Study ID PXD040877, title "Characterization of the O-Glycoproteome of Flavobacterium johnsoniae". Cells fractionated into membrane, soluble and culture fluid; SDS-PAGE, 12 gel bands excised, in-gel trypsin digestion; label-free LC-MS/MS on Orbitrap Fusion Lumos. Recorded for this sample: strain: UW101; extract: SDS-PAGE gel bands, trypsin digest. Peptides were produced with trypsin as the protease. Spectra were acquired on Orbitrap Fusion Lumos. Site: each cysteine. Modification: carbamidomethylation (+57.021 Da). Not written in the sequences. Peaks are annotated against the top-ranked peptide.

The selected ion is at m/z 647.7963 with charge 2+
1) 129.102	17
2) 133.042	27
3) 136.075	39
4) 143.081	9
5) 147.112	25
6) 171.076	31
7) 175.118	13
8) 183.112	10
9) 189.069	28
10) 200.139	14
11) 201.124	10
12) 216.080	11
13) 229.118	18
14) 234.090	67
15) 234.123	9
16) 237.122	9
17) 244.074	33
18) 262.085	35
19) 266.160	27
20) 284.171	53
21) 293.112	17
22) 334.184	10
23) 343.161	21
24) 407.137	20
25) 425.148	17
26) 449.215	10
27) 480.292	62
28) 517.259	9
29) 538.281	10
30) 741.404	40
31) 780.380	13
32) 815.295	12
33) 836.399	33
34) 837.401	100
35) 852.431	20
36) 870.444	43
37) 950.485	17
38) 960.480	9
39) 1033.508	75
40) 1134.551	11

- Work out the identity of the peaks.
  - y1 +K, 147.112
- y2 +H, 284.171
- y4 +PV, 480.292
- y6 +NF, 741.404
- y7 +E, 870.444
- y8 +Y, 1033.508
- y8++, 517.259
- y9 +T, 1134.551
- b2 +CT, 262.085
- b3 +Y, 425.148
- b6 +ENF, 815.295
- y1-H2O, 129.102
- y2-H2O, 266.160
- y7-H2O, 852.431
- b2-H2O, 244.074
- b3-H2O, 407.137
- a1, 133.042
- a2, 234.090
- int YE, 293.112
- int PVH, 334.184
- imm Y, 136.075

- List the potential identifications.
  CTYENFPVHK [very high, 99%]

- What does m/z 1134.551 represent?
  m/z 1134.551 is labelled y9, which refers to the last 9 residues (TYENFPVHK), charge 1+.